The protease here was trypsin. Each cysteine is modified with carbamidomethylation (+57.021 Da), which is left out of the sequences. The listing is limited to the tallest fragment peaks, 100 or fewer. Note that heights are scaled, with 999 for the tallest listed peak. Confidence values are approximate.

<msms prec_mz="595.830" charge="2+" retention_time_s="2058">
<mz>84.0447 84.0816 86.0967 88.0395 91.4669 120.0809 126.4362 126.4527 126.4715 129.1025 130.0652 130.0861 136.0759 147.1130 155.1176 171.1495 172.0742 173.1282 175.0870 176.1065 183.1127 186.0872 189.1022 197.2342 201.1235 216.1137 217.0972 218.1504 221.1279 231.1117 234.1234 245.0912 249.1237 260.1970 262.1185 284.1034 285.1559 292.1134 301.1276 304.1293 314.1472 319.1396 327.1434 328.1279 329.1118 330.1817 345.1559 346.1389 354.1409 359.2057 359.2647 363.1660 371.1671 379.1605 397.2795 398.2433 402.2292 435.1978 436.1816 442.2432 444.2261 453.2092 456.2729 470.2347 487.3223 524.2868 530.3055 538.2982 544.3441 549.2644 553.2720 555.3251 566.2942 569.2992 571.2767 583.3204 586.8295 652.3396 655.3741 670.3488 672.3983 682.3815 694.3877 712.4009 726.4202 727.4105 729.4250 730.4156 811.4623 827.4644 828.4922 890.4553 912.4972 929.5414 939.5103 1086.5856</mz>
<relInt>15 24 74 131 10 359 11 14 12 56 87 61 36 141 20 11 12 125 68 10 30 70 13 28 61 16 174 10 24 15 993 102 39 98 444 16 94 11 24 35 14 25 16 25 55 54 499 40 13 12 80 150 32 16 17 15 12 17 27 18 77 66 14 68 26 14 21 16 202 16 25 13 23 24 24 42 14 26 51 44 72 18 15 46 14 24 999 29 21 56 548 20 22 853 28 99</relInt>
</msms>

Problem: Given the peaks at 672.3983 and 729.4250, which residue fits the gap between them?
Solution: Gap: 57.0267 | Match: glycine (G) | Residue mass: 57.0215

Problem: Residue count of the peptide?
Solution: Length: 11 residues.

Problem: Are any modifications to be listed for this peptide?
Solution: The answer is no.

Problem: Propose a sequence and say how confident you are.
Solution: NFTVGQGQVIK - high

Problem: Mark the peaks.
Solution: y7 (729.4250), a2 (234.1234), y9 (929.5414), y8 (828.4922), b3-H2O (345.1559), b2 (262.1185), imm(F) (120.0809), y5 (544.3441), b3 (363.1660), y1 (147.1130), TV-CO internal (173.1282), b2-NH3 (245.0912), y2 (260.1970), VGQ internal (285.1559), y3 (359.2647), b4-H2O (444.2261), imm(L/I) (86.0967), y6 (672.3983), GQ internal (186.0872), TV internal (201.1235), y1-NH3 (130.0861), y1-H2O (129.1025), y6-NH3 (655.3741), y7-NH3 (712.4009), b3-NH3 (346.1389), FT internal (249.1237), GQGQ internal (371.1671), TV-H2O internal (183.1127), y4 (487.3223), FT-CO internal (221.1279), imm(K-NH3) (84.0816), y8-NH3 (811.4623), FT-H2O internal (231.1117), imm(Q-NH3) (84.0447), QGQ internal (314.1472), y9-H2O 2+ (456.2729), parent-H2O 2+ (586.8295)

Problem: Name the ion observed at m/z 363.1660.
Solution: The annotation at m/z 363.1660 is b3, which stands for the first 3 residues (NFT), charge 1+.

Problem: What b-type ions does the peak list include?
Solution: b2 and b3.